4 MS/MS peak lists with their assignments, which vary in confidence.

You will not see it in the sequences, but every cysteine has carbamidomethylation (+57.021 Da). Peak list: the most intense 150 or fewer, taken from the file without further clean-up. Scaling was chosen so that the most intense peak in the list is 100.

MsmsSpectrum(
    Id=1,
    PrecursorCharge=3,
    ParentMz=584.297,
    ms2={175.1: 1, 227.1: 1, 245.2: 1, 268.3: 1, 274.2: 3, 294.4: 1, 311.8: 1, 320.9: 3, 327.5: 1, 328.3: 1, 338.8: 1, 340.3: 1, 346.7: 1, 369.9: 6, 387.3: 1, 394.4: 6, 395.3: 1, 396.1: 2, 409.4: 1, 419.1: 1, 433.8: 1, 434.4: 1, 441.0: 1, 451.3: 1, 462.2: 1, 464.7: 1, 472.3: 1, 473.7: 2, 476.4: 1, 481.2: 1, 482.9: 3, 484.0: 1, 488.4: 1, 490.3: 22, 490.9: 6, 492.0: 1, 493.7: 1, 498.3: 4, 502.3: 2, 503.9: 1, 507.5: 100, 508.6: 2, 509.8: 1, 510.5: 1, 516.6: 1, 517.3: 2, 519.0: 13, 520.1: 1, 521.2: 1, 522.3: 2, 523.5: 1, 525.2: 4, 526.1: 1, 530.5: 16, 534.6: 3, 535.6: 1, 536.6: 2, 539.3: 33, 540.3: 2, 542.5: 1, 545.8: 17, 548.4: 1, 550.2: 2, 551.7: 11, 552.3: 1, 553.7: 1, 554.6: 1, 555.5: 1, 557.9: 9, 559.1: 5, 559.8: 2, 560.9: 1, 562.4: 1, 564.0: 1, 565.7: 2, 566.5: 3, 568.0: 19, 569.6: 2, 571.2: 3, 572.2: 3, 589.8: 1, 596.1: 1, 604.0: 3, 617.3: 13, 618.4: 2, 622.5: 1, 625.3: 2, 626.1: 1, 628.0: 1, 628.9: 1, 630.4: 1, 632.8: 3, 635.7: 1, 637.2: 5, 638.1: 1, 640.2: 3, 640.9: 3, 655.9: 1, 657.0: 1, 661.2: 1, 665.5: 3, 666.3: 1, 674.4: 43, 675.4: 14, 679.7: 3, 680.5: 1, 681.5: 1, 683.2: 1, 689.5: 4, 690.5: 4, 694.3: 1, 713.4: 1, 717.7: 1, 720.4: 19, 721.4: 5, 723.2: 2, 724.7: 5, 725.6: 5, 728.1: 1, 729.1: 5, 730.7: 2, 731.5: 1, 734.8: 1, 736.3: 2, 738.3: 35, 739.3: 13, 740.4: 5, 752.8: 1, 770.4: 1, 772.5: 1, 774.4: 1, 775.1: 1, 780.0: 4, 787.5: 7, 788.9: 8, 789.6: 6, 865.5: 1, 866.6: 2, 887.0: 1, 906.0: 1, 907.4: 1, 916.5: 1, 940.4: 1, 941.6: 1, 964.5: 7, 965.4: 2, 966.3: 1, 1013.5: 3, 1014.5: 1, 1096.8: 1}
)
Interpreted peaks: 274.2 y2 +VR; 617.3 y5 +DDI; 674.4 y6 +G; 787.5 y7 +I; 394.4 y7++; 1013.5 y9 +PE; 507.5 y9++; 557.9 y10++ +T; 738.3 b6; 964.5 b8 +PE; 482.9 b8++; 539.3 b9++ +I; 568.0 b10++ +G; 625.3 b11++ +D; 498.3 y9-H2O++; 720.4 b6-H2O; 320.9 b6-H3PO4++; 490.3 b9-H3PO4++; 530.5 b9-H2O++; 519.0 b10-H3PO4++; 690.5 b13-H3PO4++; 551.7 p-H3PO4+++; 618.4 y5 isotope; 675.4 y6 isotope; 965.4 b8 isotope; 1014.5 y9 isotope
Likeliest peptide: RSIS[Phospho]ITPEIGDDIVR
Reliability: fair
Competing matches: RS[Phospho]ISITPEIGDDIVR (speculative)

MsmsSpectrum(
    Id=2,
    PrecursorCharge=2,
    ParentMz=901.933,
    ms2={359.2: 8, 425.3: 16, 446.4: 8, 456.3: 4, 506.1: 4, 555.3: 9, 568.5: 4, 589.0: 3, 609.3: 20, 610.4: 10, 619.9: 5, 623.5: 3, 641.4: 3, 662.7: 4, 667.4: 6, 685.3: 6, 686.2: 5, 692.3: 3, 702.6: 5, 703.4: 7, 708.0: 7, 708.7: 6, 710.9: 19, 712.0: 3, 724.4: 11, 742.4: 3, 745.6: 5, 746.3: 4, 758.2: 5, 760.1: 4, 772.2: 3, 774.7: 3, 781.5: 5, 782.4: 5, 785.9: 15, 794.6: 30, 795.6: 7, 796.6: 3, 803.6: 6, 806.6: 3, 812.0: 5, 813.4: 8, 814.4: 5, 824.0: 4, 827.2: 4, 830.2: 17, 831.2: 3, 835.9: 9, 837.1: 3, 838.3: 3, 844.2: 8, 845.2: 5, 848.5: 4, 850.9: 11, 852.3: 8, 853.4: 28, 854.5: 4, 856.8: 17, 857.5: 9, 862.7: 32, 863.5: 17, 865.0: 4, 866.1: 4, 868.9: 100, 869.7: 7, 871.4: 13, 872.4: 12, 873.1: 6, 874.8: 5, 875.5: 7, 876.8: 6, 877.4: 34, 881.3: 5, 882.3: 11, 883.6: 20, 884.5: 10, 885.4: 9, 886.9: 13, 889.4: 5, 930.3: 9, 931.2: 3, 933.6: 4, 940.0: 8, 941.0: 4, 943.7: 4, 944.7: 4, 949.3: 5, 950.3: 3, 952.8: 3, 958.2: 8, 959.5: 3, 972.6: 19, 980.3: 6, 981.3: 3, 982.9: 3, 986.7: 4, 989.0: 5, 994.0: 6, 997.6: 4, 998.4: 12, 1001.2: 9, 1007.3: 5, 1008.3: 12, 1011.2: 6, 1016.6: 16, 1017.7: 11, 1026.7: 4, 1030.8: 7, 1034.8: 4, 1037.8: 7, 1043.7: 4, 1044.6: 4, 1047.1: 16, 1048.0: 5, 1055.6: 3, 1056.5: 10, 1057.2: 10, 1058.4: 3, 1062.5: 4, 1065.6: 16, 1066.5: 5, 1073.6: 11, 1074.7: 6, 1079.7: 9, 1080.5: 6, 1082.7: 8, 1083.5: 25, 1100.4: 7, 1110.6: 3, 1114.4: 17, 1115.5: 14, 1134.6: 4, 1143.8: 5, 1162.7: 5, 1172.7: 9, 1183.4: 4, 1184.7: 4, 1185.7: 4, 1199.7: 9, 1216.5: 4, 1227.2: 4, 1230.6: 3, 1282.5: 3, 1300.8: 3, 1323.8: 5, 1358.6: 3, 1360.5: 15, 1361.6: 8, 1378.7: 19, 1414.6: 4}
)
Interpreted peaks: 425.3 y3 +T[Phospho]PK; 623.5 y5 +VV; 724.4 y6 +T; 871.4 y7 +F; 972.6 y8 +T; 1199.7 y10 +VQ; 1300.8 y11 +T; 794.6 y14++ +SSN; 703.4 b7; 1079.7 b10 +QTF; 1378.7 b13 +TVV; 1083.5 y9-NH3; 685.3 b7-H2O; 1062.5 b10-NH3; 1080.5 b10 isotope
Likeliest peptide: DVSSNTVQTFTVVT[Phospho]PK
Reliability: firm
Theoretical neutral mass: 1801.8499 Da
Explained intensity: 14%

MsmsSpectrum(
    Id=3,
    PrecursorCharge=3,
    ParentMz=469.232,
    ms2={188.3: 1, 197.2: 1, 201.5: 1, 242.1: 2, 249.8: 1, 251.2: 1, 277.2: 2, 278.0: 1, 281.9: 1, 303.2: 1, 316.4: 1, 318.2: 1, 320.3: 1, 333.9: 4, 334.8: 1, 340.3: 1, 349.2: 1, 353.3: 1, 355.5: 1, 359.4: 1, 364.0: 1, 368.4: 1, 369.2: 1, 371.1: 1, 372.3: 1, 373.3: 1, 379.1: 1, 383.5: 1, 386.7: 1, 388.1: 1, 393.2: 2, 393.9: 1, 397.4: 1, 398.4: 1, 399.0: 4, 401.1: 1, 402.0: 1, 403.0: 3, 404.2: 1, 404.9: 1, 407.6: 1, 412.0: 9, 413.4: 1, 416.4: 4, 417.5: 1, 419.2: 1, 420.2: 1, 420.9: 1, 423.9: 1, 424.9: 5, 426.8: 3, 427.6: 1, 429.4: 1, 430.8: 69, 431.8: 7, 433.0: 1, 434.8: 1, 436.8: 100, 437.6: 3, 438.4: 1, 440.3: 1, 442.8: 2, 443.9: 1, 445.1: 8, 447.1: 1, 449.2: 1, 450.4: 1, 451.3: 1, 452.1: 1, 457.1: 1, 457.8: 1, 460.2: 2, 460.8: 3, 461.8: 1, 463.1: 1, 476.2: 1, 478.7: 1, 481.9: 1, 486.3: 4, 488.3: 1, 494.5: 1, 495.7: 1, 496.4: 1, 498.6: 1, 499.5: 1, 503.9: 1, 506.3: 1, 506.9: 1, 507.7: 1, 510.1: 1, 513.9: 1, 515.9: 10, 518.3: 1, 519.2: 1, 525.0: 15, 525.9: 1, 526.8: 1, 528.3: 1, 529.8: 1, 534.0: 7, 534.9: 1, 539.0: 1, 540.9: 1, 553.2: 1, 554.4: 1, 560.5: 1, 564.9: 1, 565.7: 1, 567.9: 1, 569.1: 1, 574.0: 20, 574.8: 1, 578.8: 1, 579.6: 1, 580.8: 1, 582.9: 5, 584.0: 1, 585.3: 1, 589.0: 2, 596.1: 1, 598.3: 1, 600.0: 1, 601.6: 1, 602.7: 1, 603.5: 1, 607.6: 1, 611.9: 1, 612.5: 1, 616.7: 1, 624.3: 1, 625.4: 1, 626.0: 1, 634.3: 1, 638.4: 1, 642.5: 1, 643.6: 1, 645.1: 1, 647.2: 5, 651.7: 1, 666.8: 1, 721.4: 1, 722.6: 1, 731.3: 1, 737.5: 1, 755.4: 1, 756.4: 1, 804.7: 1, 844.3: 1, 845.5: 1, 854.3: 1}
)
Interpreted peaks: 416.4 y3 +LQR; 277.2 y4++ +H; 333.9 y5++ +L; 460.8 y7++ +S[Phospho]S; 582.9 y9++ +ED; 647.2 y10++ +K; 242.1 b2 +IK; 486.3 b4 +ED; 412.0 y7-H3PO4++; 534.0 y9-H3PO4++; 574.0 y9-H2O++; 436.8 p-H3PO4+++; 417.5 y3 isotope
Likeliest peptide: IKEDS[Phospho]SLHLQR
Reliability: tentative
Competing matches: IKEDSS[Phospho]LHLQR (tentative)

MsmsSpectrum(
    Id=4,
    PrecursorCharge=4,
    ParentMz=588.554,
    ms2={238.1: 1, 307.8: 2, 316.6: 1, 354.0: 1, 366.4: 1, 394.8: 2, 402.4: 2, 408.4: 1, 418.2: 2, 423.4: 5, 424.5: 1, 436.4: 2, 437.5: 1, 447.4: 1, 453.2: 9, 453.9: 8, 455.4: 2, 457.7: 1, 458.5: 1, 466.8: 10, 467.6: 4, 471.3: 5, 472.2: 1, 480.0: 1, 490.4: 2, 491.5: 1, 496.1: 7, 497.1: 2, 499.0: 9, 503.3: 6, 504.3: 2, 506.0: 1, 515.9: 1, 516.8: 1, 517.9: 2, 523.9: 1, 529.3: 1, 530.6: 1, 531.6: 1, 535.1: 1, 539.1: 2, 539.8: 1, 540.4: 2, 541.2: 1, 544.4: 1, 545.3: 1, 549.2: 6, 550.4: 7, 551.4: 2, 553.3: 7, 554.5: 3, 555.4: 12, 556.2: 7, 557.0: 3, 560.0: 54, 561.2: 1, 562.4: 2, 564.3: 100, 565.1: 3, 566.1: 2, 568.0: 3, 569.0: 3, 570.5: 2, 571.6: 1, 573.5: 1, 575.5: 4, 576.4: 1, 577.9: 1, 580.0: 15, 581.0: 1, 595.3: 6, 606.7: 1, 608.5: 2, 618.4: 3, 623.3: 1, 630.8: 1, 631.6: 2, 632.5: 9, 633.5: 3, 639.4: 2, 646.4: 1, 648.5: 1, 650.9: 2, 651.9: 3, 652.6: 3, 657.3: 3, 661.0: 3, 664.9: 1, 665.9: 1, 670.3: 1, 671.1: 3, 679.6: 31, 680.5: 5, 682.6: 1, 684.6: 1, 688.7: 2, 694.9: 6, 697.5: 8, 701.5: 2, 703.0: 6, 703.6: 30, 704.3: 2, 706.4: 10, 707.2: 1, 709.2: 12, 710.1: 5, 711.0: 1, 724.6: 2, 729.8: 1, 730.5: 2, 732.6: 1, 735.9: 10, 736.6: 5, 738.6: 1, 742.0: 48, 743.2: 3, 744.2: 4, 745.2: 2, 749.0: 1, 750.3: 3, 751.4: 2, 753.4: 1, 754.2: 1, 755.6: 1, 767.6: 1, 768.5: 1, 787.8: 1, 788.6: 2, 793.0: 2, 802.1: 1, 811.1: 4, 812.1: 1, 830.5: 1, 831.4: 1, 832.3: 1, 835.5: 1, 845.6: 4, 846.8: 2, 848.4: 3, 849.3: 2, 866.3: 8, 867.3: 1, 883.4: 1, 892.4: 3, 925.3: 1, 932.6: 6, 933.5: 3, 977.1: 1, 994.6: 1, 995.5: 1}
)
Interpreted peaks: 503.3 y4; 632.5 y5 +E; 845.6 y8 +GGV; 932.6 y9 +S; 466.8 y9++; 560.0 y11++ +SV; 679.6 y14++ +PAA; 703.6 y21+++; 742.0 y22+++ +D; 866.3 b8; 709.2 y22-H3PO4+++; 735.9 y22-H2O+++; 471.3 b5-H3PO4; 750.3 b7-NH3; 848.4 b8-H2O; 564.3 p-H3PO4++++; 472.2 b5-H3PO4 isotope; 504.3 y4 isotope; 633.5 y5 isotope; 751.4 b7-NH3 isotope; 849.3 b8-H2O isotope; 867.3 b8 isotope; 933.5 y9 isotope
Likeliest peptide: KDGTS[Phospho]PTVKPAASVSGGVETVKR
Reliability: good
Competing matches: KDGT[Phospho]SPTVKPAASVSGGVETVKR (speculative)
Theoretical neutral mass: 2350.1894 Da
Explained intensity: 53%

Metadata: The sample is from Arabidopsis thaliana. Phosphoproteome analysis of Arabidopsis guard cell protoplasts from wild type and phot1-5 phot2-1 mutant, kept under red light with or without a blue light pulse. The aim is to find which H+-ATPase sites are phosphorylated in response to blue light in a phototropin-dependent way. Peptides were generated by digestion with trypsin. Spectra were acquired on LTQ Orbitrap. Fragment tolerance: 0.5 m/z.